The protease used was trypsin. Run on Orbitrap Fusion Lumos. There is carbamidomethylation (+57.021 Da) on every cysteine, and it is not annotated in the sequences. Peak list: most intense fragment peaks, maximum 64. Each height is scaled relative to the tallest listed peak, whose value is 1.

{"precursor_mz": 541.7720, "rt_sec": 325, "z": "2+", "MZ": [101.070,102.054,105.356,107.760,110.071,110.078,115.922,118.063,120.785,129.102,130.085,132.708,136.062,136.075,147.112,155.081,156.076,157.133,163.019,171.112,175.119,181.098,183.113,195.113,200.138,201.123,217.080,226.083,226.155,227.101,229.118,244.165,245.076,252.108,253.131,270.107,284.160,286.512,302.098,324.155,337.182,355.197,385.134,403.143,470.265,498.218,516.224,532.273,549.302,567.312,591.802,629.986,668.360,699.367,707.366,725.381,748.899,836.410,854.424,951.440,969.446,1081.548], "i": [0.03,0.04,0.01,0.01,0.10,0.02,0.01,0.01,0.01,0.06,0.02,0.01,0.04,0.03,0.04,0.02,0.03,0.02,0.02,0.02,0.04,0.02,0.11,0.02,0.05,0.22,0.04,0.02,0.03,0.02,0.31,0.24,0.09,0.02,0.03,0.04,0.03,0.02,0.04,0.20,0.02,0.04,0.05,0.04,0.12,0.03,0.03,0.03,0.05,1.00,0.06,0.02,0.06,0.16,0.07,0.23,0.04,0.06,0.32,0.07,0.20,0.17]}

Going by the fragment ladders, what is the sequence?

Precursor neutral mass is 1081.529 Da (m/z 541.7720, charge state 2+).

y series, reading in from the C-terminus, initial value water plus a proton (19.018):
y1 147.112: +128.094 = K
y2 244.165: +97.053 = P
y 567.312: +323.147 = a gap (could be H + W, in either order)
y 668.360: +101.048 = T
y 725.381: +57.021 = G
y 854.424: +129.043 = E
y 969.446: +115.022 = D
Subtract the last y ion from the whole peptide (MH+): 113.09 = L/I

Starting from a proton (1.007), the b series reads from the N-terminus:
b2 229.118: +228.111 = a gap (could be D + L/I, or E + V, or M + P, in either order)
b 516.224: +287.106 = an open gap

Combined: LDEGT{323.147}PK. These steps give only the mass of each gap. Read L as L or I.

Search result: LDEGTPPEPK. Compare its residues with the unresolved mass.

323.147 Da is PPE, whose residues add up to 323.148.
The whole peptide comes to 1081.529 Da, against 1081.529 measured.

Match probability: 99%
Peak annotations: 102.054 -> immonium E; 129.102 -> y1-H2O; 130.085 -> y1-NH3; 147.112 -> y1; 195.113 -> internal-PP; 201.123 -> a2; 217.080 -> internal-DE-CO; 226.155 -> y2-H2O; 227.101 -> internal-PE; 229.118 -> b2; 244.165 -> y2; 245.076 -> internal-DE; 284.160 -> y5²⁺; 302.098 -> internal-DEG; 324.155 -> internal-PPE; 355.197 -> y3-H2O; 403.143 -> internal-DEGT; 498.218 -> b5-H2O; 516.224 -> b5; 549.302 -> y5-H2O; 567.312 -> y5; 668.360 -> y6; 707.366 -> y7-H2O; 725.381 -> y7; 836.410 -> y8-H2O; 854.424 -> y8; 951.440 -> y9-H2O; 969.446 -> y9